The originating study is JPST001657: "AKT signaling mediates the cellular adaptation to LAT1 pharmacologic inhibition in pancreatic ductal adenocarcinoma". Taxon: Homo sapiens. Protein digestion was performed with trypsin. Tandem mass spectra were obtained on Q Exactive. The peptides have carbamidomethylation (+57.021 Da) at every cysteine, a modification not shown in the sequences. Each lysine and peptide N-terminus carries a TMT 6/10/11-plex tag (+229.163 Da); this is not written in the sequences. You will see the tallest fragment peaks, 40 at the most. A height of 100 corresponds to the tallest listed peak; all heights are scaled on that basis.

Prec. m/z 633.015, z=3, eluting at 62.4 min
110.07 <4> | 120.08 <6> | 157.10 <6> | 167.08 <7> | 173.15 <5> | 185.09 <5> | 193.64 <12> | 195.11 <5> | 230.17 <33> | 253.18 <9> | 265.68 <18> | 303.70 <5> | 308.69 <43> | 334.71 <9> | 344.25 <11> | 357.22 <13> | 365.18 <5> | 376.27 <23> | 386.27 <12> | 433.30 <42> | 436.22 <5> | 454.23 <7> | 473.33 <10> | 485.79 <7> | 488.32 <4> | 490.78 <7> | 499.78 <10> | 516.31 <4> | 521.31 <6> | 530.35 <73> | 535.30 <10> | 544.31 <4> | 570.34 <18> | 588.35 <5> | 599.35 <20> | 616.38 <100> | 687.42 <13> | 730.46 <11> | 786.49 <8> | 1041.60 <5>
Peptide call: RFT[+79.9663]PPSTALSPGK (firm, 99%)
Modified residues: phosphorylation on T3
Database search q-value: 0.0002
Protein's organism: Homo sapiens
Observed mass: 1896.023 Da
Stretches of unproven order: F2-A8, L9-S10
Peaks accounted for: imm F (120.08), int(PS-CO) (157.10), int(PS-H2O) (167.08), int(PS) (185.09), b1++ (193.64), int(PP) (195.11), tag ion (230.17), y3++ (265.68), b3-H3PO4++ (308.69), b4-H3PO4++ (357.22), y1 (376.27), b1 (386.27), y2 (433.30), int(PPSTA) (454.23), b7-H3PO4++ (499.78), b2-NH3 (516.31), y3 (530.35), b8-H3PO4++ (535.30), b3-H3PO4 (616.38), y5 (730.46)